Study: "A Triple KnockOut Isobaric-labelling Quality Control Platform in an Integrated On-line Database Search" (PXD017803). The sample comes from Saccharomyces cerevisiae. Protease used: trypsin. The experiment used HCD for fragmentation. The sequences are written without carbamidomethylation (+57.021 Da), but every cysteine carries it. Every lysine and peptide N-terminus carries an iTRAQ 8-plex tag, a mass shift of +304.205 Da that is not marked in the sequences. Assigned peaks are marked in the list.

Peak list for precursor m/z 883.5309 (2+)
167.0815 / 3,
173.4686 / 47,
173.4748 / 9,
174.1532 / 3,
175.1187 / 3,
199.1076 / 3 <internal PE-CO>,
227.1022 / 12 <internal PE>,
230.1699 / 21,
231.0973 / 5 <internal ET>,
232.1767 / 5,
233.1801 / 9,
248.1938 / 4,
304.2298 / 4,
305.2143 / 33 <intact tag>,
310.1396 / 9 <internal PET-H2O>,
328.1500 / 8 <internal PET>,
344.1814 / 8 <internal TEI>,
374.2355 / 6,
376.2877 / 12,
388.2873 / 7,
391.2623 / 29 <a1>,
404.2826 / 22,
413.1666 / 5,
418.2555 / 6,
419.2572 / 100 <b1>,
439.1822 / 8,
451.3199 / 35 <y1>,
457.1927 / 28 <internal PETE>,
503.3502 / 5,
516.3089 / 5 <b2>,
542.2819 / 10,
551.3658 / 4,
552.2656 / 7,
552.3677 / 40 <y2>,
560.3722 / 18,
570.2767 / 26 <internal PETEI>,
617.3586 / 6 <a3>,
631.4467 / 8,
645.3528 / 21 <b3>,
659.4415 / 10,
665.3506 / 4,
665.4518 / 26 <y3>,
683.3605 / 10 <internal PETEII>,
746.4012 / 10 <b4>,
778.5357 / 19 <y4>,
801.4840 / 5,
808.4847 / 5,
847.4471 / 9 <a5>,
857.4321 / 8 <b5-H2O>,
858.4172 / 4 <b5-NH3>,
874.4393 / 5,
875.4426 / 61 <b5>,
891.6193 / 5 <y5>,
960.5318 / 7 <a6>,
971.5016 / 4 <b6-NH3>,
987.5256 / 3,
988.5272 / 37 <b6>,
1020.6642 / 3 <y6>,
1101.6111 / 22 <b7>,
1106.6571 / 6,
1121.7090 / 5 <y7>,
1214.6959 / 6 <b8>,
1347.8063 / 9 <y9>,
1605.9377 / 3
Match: NPETEIIITK
Estimated probability: 0.99
Modified residues: only the fixed ones; Chemical formula: C65[13C]14H136N18[15N]2O24; Intensity explained: 70%; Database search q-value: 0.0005; Organism: Saccharomyces cerevisiae; Precursor neutral mass: 1765.047 Da; Order not fixed by the main ion series: none